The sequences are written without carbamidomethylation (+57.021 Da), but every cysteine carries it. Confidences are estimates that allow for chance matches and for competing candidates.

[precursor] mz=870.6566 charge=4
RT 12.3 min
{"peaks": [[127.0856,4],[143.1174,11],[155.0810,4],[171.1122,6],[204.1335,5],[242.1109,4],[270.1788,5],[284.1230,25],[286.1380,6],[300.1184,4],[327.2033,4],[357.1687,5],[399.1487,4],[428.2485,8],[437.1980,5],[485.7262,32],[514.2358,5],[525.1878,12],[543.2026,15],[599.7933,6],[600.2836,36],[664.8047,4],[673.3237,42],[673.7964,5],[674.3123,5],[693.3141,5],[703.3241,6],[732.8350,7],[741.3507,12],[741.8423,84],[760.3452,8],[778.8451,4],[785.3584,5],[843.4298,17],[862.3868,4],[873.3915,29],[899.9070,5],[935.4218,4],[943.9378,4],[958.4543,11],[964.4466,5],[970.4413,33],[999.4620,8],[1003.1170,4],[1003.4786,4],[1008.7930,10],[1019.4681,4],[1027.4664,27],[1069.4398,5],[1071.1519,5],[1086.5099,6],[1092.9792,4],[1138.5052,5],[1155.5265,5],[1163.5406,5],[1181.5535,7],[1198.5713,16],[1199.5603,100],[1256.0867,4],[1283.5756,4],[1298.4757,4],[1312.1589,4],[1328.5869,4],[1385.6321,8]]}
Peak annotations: y2 = 204.1335 | y7 = 703.3241 | y8 = 760.3452 | y9 = 873.3915 | y9++ = 437.1980 | y10 = 970.4413 | y10++ = 485.7262 | y11 = 1027.4664 | y11++ = 514.2358 | y12 = 1155.5265 | y14 = 1283.5756 | y33+++ = 1008.7930 | b2 = 171.1122 | b3 = 270.1788 | b4 = 327.2033 | y12-NH3 = 1138.5052 | a2 = 143.1174 | int GP-CO = 127.0856 | int GP = 155.0810 | int GP[+15.9949]A = 242.1109 | int P[+15.9949]GP[+15.9949] = 284.1230 | int VGE = 286.1380 | int GEP[+15.9949] = 300.1184
First choice: GLVGEP[+15.9949]GP[+15.9949]AGSKGESGNKGEP[+15.9949]GSVGAQGPP[+15.9949]GPSGEEGK (prob. 25%)

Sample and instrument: Protease for the digest: trypsin. Data acquired on LTQ Orbitrap Velos.